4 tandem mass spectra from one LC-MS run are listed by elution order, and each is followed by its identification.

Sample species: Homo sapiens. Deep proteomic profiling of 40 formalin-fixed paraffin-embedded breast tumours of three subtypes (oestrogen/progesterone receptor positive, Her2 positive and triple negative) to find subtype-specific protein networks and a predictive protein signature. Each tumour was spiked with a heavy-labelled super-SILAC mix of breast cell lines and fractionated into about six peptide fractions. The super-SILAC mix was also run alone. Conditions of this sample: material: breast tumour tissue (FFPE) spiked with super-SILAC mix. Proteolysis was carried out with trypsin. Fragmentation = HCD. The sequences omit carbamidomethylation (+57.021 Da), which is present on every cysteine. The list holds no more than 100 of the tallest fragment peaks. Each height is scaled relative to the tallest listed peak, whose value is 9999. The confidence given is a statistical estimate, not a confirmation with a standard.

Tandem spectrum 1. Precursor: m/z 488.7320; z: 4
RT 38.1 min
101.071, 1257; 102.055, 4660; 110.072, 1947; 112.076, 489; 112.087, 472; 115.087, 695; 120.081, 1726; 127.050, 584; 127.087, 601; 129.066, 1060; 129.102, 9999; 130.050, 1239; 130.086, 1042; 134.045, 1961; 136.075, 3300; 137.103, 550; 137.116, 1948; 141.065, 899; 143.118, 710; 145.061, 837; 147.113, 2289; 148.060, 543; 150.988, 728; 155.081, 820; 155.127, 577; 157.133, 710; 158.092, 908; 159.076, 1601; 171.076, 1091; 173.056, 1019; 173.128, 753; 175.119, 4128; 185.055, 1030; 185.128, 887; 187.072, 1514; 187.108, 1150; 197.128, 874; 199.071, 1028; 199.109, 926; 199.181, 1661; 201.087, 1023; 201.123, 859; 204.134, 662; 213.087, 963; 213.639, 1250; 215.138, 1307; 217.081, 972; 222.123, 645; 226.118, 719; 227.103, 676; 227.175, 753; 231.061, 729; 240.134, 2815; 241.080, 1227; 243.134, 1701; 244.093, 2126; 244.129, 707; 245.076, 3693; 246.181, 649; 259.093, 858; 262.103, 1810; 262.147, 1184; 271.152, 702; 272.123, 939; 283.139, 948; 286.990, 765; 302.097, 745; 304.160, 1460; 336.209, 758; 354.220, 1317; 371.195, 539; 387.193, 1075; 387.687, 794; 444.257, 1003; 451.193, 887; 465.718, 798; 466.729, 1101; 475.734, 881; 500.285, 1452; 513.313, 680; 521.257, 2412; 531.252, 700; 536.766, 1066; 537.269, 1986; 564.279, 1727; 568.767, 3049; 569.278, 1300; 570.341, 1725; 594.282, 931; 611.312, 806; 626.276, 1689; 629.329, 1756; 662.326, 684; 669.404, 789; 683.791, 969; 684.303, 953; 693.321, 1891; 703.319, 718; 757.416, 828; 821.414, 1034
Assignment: KKDVDDDGEEKELM(ox)ER, high
Elemental formula: C78H130N22O34S
Bond coverage: 11 of 15
Species: Homo sapiens
Residues the ladder does not order: D3-D5, G8-E9
Assigned peaks: 129.102 [b2++], 102.055 [imm. E], 175.119 [y1], 568.767 [y9++], 693.321 [y5], 564.279 [y4], 626.276 [y10++], 304.160 [y2], 500.285 [y4-CH4SO], 466.729 [y7-H2O++], 536.766 [y9-CH4SO++], 821.414 [y6], 683.791 [y11++], 594.282 [y10-CH4SO++], 158.092 [y1-NH3], 451.193 [y3], 475.734 [y7++], 757.416 [y6-CH4SO], 302.097 [int DGE], 531.252 [y8-H2O++], 112.087 [imm. R-NH3]

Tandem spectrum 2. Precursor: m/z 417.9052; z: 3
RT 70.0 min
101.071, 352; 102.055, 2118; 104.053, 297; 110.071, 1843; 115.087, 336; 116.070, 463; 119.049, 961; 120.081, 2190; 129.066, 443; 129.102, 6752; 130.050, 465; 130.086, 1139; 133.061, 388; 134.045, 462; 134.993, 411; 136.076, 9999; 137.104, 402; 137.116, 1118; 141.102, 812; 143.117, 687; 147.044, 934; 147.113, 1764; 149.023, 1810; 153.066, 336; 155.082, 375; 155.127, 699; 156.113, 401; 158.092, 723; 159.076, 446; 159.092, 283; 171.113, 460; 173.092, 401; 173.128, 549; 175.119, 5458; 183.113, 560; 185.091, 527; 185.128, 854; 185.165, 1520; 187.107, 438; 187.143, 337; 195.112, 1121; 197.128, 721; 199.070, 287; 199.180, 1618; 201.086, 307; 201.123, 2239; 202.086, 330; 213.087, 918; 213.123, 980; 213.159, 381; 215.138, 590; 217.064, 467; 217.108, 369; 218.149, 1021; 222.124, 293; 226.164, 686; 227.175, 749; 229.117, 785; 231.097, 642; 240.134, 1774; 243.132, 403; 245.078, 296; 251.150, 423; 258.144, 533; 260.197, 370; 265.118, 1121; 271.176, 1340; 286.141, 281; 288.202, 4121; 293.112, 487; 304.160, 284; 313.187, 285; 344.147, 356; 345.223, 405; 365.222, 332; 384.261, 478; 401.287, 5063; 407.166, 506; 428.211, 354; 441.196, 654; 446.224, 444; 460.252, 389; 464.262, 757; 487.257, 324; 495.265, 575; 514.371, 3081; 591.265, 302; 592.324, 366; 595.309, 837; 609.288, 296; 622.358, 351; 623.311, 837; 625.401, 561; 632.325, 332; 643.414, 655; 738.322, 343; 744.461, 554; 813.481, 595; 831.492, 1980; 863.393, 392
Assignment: YQ(deam)KSTELLIR, high
Elemental formula: C56H94N14O18
Bond coverage: 8 of 9
Residues the ladder does not order: Y1-Q2
Assigned peaks: 136.076 [imm. Y], 175.119 [y1], 401.287 [y3], 288.202 [y2], 514.371 [y4], 102.055 [imm. E], 831.492 [y7], 271.176 [y2-NH3], 265.118 [a2], 158.092 [y1-NH3], 643.414 [y5], 813.481 [y7-H2O], 625.401 [y5-H2O], 744.461 [y6], 293.112 [b2], 384.261 [y3-NH3], 446.224 [int Q(deam)KST], 609.288 [b5]

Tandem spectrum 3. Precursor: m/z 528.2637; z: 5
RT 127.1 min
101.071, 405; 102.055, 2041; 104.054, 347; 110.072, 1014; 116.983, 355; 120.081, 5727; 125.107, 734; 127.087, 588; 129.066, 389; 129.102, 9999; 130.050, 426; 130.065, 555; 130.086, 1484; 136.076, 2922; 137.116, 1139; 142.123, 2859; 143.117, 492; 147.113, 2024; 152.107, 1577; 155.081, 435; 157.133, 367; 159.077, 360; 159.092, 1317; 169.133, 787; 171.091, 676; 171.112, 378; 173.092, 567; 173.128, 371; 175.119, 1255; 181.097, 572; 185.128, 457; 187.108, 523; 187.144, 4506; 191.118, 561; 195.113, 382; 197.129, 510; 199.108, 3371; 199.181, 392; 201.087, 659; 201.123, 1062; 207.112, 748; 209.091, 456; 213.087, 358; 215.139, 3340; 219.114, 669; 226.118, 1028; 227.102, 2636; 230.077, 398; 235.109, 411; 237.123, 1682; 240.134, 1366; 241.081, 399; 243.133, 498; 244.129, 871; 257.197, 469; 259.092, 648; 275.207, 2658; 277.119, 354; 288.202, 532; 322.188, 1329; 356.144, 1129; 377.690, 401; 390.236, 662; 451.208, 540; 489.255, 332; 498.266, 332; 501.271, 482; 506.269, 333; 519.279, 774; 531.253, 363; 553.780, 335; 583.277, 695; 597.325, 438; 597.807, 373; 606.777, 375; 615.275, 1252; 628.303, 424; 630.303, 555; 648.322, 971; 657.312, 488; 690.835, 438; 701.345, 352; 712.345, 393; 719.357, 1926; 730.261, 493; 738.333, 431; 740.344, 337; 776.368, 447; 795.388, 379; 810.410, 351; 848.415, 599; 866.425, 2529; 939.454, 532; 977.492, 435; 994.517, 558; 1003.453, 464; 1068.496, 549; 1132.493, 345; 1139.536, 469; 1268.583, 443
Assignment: LTPEEIERM(ox)VNDAEKFAEEDKK, high
Elemental formula: C112H181N29O42S
Bond coverage: 11 of 21
Species: Homo sapiens
Residues the ladder does not order: L1-T2, P3-V10, N11-D12, A13-E14
Assigned peaks: 129.102 [y1-H2O], 120.081 [imm. F], 187.144 [a2], 215.139 [b2], 275.207 [y2], 866.425 [y7], 102.055 [imm. E], 147.113 [y1], 719.357 [y6], 130.086 [y1-NH3], 356.144 [int PEE], 648.322 [y5], 519.279 [y4], 390.236 [y3], 848.415 [y7-H2O], 994.517 [y8], 630.303 [y5-H2O], 187.108 [y3-NH3++], 197.129 [b2-H2O], 501.271 [y4-H2O], 257.197 [y2-H2O], 977.492 [y8-NH3], 712.345 [y12++], 597.807 [y10++], 701.345 [y6-H2O], 104.054 [imm. M], 553.780 [y9-NH3++], 489.255 [y8-NH3++]

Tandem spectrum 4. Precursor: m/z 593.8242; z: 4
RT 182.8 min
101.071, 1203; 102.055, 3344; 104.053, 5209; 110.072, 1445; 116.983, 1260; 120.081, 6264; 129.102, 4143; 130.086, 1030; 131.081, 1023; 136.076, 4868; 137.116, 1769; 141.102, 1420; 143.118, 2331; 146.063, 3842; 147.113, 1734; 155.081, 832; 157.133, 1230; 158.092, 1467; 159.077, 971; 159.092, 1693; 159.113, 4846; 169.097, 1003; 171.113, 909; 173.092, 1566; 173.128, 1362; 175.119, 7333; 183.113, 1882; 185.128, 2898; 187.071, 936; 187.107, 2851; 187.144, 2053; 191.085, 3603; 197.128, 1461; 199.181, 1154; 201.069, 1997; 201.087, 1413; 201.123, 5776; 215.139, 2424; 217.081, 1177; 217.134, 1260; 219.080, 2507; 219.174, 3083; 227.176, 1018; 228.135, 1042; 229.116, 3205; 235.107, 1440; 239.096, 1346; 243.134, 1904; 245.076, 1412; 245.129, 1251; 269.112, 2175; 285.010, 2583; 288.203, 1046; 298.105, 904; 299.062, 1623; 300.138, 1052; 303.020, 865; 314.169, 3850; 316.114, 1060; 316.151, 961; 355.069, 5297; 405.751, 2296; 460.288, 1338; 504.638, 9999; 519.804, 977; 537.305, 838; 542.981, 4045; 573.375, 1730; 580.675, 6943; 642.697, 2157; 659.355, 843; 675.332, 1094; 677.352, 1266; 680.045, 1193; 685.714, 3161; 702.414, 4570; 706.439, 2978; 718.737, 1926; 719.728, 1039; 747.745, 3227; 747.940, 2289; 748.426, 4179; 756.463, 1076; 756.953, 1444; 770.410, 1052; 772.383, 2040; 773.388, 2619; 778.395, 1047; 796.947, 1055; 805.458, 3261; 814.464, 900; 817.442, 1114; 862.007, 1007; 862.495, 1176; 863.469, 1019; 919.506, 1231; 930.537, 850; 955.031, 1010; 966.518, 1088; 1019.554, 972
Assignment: MSVEADIN(deam)GLRRVLDELTLAR, high
Elemental formula: C100H174N30O34S
Bond coverage: 12 of 20
Residues the ladder does not order: A5-D6, G9-L14, T18-A20
Assigned peaks: 504.638 [y13+++], 175.119 [y1], 580.675 [y15+++], 104.053 [imm. M], 702.414 [y6], 542.981 [y14+++], 191.085 [a2], 102.055 [imm. E], 805.458 [y14-NH3++], 747.745 [y20+++], 685.714 [y18+++], 219.080 [b2], 747.940 [y13-NH3++], 642.697 [y17+++], 201.069 [b2-H2O], 718.737 [y19+++], 573.375 [y5], 158.092 [y1-NH3], 460.288 [y4], 919.506 [y16-NH3++], 817.442 [y7], 316.114 [int EAD], 300.138 [b3-H2O], 955.031 [y17-NH3++], 1019.554 [y18-NH3++], 316.151 [int SVE], 298.105 [int EAD-H2O]